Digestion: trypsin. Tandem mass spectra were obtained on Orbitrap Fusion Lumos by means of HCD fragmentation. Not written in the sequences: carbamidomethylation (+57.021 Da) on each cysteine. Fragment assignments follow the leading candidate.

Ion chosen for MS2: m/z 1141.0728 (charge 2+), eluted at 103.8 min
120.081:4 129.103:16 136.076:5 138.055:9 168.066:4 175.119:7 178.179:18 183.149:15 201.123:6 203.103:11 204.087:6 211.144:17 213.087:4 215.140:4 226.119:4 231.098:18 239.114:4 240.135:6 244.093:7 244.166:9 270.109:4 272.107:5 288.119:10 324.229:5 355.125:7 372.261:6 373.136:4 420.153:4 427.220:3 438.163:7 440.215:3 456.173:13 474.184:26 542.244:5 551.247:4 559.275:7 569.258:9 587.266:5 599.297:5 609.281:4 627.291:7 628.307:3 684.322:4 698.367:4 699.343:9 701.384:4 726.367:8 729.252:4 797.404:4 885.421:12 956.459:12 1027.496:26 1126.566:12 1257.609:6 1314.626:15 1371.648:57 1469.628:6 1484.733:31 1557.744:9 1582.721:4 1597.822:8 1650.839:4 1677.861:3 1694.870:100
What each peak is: [(175.119, "y1 +R"), (628.307, "y6"), (699.343, "y7 +A"), (885.421, "y8 +W"), (956.459, "y9 +A"), (1027.496, "y10 +A"), (1126.566, "y11 +V"), (1257.609, "y12 +M"), (1314.626, "y13 +G"), (1371.648, "y14 +G"), (1484.733, "y15 +I"), (1597.822, "y16 +I"), (1694.870, "y17 +P"), (231.098, "b2 +TE"), (288.119, "b3 +G"), (474.184, "b5 +AD"), (587.266, "b6 +I"), (684.322, "b7 +P"), (797.404, "b8 +I"), (213.087, "b2-H2O"), (270.109, "b3-H2O"), (456.173, "b5-H2O"), (569.258, "b6-H2O"), (203.103, "a2"), (559.275, "a6"), (183.149, "internal IP-CO"), (211.144, "internal IP"), (244.093, "internal GAD"), (324.229, "internal IPI"), (373.136, "internal EGAD")]
Sequence: TEGADIPIIGGMVAAWAD(-h2o)TPSAR
Certainty: 0.65
Also possible: TEGADIPIIGGMVAAWADT(-h2o)PSAR (0.10); TEGADIPIIGGMVAAWADTPS(-h2o)AR (0.10); something unlisted (0.15)
The fragments leave the site open.
Neutral mass: 2280.131 Da